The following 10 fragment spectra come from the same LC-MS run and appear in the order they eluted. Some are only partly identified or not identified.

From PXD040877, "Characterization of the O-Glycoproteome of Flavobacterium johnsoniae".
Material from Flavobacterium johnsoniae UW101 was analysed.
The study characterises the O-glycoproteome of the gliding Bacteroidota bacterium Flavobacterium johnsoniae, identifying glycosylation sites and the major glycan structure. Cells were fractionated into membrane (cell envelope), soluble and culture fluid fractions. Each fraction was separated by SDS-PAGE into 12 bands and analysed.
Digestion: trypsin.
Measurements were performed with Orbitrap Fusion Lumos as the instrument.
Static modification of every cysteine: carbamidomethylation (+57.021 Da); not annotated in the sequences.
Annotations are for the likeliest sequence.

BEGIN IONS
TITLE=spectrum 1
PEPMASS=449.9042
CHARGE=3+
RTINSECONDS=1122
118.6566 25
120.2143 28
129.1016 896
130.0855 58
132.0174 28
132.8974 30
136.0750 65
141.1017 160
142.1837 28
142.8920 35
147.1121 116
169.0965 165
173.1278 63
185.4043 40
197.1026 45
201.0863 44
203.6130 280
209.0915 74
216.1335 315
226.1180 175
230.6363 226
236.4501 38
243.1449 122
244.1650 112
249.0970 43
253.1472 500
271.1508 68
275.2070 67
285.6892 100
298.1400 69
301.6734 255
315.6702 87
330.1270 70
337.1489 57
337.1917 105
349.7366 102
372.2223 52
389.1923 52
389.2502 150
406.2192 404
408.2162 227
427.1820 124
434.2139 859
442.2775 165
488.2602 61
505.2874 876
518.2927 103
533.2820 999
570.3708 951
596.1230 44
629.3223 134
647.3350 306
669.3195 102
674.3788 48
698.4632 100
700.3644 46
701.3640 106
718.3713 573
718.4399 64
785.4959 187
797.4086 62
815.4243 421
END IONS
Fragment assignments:
147.1121  y1
275.2070  y2
389.2502  y3
518.2927  y4
647.3350  y5
718.3713  y6
815.4243  y7
408.2162  y7++
271.1508  b3
434.2139  b4
533.2820  b5
315.6702  b6++
129.1016  y1-H2O
130.0855  y1-NH3
372.2223  y3-NH3
629.3223  y5-H2O
700.3644  y6-H2O
797.4086  y7-H2O
197.1026  b2-NH3
406.2192  a4
505.2874  a5
298.1400  int. PAE
330.1270  int. AEE
427.1820  int. PAEE
669.3195  int. PAEENK
136.0750  imm. Y
Top candidate: GRGYVPAEENKK, secure
Mods: none | Chemical formula: C58H94N18O19 | Cleavages seen: 9 of 11 | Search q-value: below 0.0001 | Organism: Flavobacterium johnsoniae

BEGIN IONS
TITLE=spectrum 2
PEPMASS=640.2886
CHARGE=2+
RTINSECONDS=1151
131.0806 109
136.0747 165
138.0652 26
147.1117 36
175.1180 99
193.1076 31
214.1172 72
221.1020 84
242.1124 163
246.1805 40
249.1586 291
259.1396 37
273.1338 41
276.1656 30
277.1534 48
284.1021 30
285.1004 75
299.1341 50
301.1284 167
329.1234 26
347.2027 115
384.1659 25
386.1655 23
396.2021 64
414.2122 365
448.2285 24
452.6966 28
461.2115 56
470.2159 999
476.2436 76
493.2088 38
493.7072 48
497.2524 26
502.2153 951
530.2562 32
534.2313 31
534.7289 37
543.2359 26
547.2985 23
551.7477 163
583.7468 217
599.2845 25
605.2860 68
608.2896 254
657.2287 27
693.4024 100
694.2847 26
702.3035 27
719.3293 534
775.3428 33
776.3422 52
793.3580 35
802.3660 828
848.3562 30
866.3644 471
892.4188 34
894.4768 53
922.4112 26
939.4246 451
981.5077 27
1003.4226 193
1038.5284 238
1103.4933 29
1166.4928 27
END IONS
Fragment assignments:
175.1180  y1
276.1656  y2
347.2027  y3
476.2436  y4
605.2860  y5
719.3293  y6
866.3644  y7
1003.4226  y8
502.2153  y8++
1166.4928  y9
583.7468  y9++
277.1534  b2
414.2122  b3
702.3035  y6-NH3
802.3660  y7-CH4SO
848.3562  y7-H2O
939.4246  y8-CH4SO
470.2159  y8-CH4SO++
493.2088  y8-H2O++
551.7477  y9-CH4SO++
396.2021  b3-H2O
497.2524  b4-CH4SO
543.2359  b4-H2O
493.7072  b8-H2O++
249.1586  a2
608.2896  prec-CH4SO++
273.1338  int. YH-CO
285.1004  int. HM[Oxidation]
301.1284  int. YH
136.0747  imm. Y
Top candidate: IYHM[Oxidation]NEEATR, secure
Mods: oxidation on M4 | Chemical formula: C53H82N16O19S | Cleavages seen: 9 of 9 | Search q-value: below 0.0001 | Organism: Flavobacterium johnsoniae

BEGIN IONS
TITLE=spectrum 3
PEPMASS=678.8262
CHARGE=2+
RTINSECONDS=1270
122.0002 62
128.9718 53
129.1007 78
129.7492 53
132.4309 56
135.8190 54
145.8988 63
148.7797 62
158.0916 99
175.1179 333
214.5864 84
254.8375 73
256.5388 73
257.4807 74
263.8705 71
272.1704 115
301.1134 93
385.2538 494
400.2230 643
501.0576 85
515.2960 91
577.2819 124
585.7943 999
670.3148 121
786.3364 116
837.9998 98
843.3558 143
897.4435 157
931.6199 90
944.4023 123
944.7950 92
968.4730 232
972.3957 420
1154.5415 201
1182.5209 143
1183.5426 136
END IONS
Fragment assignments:
175.1179  y1
385.2538  y3
400.2230  y6++
585.7943  y10++
301.1134  b3
843.3558  b8
972.3957  b9
158.0916  y1-NH3
897.4435  y7-NH3
968.4730  y8-NH3
577.2819  y10-NH3++
944.4023  a9
670.3148  prec-NH3++
Top candidate: ADNAADREEPIR, secure
Mods: none | Chemical formula: C54H89N19O22 | Cleavages seen: 6 of 11 | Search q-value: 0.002 | Organism: Flavobacterium johnsoniae

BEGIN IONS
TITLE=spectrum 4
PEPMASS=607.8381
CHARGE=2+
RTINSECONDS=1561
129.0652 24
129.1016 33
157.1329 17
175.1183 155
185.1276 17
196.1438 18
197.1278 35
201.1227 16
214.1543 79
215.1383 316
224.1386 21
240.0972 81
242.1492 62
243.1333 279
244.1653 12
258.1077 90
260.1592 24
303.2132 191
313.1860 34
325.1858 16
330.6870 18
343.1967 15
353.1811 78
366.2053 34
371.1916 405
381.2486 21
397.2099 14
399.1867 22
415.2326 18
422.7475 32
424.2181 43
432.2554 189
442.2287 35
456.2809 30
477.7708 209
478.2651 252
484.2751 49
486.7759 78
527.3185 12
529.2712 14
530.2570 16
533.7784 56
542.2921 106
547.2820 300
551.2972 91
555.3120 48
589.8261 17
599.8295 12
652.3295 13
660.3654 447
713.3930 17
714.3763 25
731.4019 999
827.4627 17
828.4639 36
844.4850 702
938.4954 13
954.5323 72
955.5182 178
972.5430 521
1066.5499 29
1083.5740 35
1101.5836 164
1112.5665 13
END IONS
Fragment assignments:
175.1183  y1
303.2132  y2
432.2554  y3
547.2820  y4
660.3654  y5
330.6870  y5++
731.4019  y6
366.2053  y6++
844.4850  y7
422.7475  y7++
972.5430  y8
486.7759  y8++
1101.5836  y9
551.2972  y9++
243.1333  b2
371.1916  b3
484.2751  b4
555.3120  b5
415.2326  y3-NH3
529.2712  y4-H2O
530.2570  y4-NH3
713.3930  y6-H2O
714.3763  y6-NH3
827.4627  y7-NH3
954.5323  y8-H2O
955.5182  y8-NH3
477.7708  y8-H2O++
478.2651  y8-NH3++
1083.5740  y9-H2O
542.2921  y9-H2O++
353.1811  b3-H2O
215.1383  a2
343.1967  a3
456.2809  a4
527.3185  a5
157.1329  int. LA-CO
185.1276  int. LA
214.1543  int. QL-CO
240.0972  int. EQ-H2O
242.1492  int. QL
258.1077  int. EQ
313.1860  int. QLA
442.2287  int. EQLA
Top candidate: IEQLAIDEKR, secure
Mods: none | Chemical formula: C52H91N15O18 | Cleavages seen: 9 of 9 | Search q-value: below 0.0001 | Organism: Flavobacterium johnsoniae

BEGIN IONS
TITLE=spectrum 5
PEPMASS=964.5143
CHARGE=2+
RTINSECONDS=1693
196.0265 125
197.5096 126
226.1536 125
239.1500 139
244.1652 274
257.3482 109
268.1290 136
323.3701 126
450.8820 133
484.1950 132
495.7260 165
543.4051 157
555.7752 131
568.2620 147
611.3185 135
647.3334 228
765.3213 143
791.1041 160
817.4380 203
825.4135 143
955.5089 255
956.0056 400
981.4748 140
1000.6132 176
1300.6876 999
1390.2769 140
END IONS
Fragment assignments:
244.1652  y2
647.3334  y7
817.4380  y9
1300.6876  y13
226.1536  y2-H2O
239.1500  b2-H2O
611.3185  b5-NH3
981.4748  b8-NH3
955.5089  prec-H2O++
956.0056  prec-NH3++
Top candidate: QKENKPCILGLATGSSPK, uncertain

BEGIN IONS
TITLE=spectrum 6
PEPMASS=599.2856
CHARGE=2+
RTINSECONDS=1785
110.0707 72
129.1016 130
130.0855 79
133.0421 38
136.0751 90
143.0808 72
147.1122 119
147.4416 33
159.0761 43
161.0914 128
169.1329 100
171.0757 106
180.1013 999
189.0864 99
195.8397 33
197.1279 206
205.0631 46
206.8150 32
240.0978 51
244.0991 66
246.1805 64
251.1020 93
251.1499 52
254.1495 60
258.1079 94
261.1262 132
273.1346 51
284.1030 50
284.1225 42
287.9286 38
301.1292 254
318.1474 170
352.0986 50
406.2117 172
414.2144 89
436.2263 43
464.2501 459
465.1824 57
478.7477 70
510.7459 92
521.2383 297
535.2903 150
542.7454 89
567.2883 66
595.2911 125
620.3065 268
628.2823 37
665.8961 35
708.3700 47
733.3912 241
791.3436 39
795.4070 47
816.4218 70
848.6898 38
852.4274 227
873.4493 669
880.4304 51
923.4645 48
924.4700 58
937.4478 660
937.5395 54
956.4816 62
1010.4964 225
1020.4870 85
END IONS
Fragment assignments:
147.1122  y1
246.1805  y2
406.2117  y3
521.2383  y4
620.3065  y5
733.3912  y6
880.4304  y7
937.4478  y8
542.7454  y9++
261.1262  b2
318.1474  b3
465.1824  b4
129.1016  y1-H2O
130.0855  y1-NH3
816.4218  y7-CH4SO
873.4493  y8-CH4SO
1020.4870  y9-CH4SO
510.7459  y9-CH4SO++
197.1279  b2-CH4SO
254.1495  b3-CH4SO
567.2883  prec-CH4SO++
352.0986  int. M[Oxidation]GM[Oxidation]
133.0421  imm. C(cam)
Top candidate: LM[Oxidation]GM[Oxidation]LVDCVK, secure
Mods: oxidation on M2 and oxidation on M4 | Chemical formula: C49H88N12O16S3 | Cleavages seen: 9 of 9 | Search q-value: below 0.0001 | Organism: Flavobacterium johnsoniae

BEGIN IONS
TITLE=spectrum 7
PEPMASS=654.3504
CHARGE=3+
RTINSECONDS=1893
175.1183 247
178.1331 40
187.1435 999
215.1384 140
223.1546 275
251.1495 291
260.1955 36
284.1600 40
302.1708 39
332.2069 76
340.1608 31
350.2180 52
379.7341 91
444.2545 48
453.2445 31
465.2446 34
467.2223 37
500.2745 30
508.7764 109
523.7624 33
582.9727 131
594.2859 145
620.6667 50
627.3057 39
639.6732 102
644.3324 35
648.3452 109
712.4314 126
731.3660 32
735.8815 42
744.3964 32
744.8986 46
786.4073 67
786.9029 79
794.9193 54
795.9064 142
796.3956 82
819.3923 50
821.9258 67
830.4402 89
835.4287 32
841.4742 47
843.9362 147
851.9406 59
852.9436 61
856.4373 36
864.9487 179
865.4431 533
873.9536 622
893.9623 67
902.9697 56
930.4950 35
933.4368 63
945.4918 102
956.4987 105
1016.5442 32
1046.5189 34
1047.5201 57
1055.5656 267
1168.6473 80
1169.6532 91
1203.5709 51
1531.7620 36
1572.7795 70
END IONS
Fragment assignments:
175.1183  y1
379.7341  y6++
444.2545  y7++
1016.5442  y8
508.7764  y8++
644.3324  y10++
744.3964  y12++
794.9193  y13++
830.4402  y14++
873.9536  y15++
582.9727  y15+++
930.4950  y16++
620.6667  y16+++
215.1384  b2
302.1708  b3
945.4918  b9
1203.5709  b11
893.9623  b16++
735.8815  y12-NH3++
786.4073  y13-NH3++
821.9258  y14-NH3++
864.9487  y15-H2O++
865.4431  y15-NH3++
284.1600  b3-H2O
187.1435  a2
648.3452  prec-H2O+++
744.8986  y12++ isotope
786.9029  y13-NH3++ isotope
Top candidate: TISATSIRDEENTVLRR, secure
Mods: none | Chemical formula: C80H141N27O30 | Cleavages seen: 10 of 16 | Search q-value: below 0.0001 | Organism: Flavobacterium johnsoniae
Likely interfering peptide: HLVDEPQNLIK/2 at m/z 653.36, with b2 251.1495, y2 260.1955, b3 350.2180, b4 465.2446, b5 594.2859, y6 712.4314, b7 819.3923, y7 841.4742, b8 933.4368, y8 956.4987, b9 1046.5189, y9 1055.5656, y10 1168.6473

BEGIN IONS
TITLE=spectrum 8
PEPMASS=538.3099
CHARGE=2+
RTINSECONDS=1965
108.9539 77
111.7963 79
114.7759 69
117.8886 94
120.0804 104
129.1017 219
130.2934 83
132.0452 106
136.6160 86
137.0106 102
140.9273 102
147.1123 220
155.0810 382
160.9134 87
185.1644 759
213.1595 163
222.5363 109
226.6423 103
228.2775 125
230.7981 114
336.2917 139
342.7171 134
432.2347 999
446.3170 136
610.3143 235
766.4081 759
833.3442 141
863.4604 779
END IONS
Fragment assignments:
147.1123  y1
610.3143  y5
766.4081  y7
863.4604  y8
432.2347  y8++
213.1595  b2
129.1017  y1-H2O
185.1644  a2
155.0810  int. PG
120.0804  imm. F
Top candidate: IVPGVTTNFK, probable
Mods: none | Chemical formula: C50H82N12O14 | Cleavages seen: 4 of 9 | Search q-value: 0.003 | Organism: Flavobacterium johnsoniae

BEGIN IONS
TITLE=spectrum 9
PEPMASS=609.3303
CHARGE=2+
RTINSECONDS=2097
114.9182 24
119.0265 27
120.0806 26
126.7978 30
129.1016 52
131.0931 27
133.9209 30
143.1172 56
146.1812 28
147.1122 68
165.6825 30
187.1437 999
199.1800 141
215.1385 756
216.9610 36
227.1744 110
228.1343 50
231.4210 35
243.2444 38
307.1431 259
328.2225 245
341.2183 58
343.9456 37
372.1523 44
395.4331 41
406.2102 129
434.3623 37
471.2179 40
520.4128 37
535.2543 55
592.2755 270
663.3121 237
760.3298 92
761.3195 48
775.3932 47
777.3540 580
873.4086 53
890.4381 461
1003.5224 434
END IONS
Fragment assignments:
147.1122  y1
307.1431  y2
406.2102  y3
535.2543  y4
592.2755  y5
663.3121  y6
777.3540  y7
890.4381  y8
1003.5224  y9
215.1385  b2
328.2225  b3
129.1016  y1-H2O
760.3298  y7-NH3
873.4086  y8-NH3
187.1437  a2
199.1800  int. LL-CO
227.1744  int. LL
228.1343  int. LN
341.2183  int. LLN
372.1523  int. NAGE
Top candidate: TLLLNAGEVCK, secure
Mods: only the fixed ones | Chemical formula: C52H92N14O17S | Cleavages seen: 9 of 10 | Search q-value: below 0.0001 | Organism: Flavobacterium johnsoniae

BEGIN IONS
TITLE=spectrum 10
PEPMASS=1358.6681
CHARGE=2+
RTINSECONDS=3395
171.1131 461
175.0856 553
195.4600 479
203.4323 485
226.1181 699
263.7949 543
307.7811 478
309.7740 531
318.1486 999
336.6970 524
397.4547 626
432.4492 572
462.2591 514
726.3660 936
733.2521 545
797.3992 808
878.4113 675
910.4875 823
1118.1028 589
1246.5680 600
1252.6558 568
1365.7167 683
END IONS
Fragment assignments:
462.2591  y4
726.3660  y6
797.3992  y7
910.4875  y8
1252.6558  y11
1365.7167  y12
171.1131  b2
318.1486  b3
878.4113  b8
226.1181  int. PQ
Top candidate: AVM[Oxidation]TSFPQLSTGDIDNIIAYTSEVK, probable
Mods: oxidation on M3 | Chemical formula: C119H190N28O42S | Cleavages seen: 9 of 24 | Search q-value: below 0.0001 | Organism: Flavobacterium johnsoniae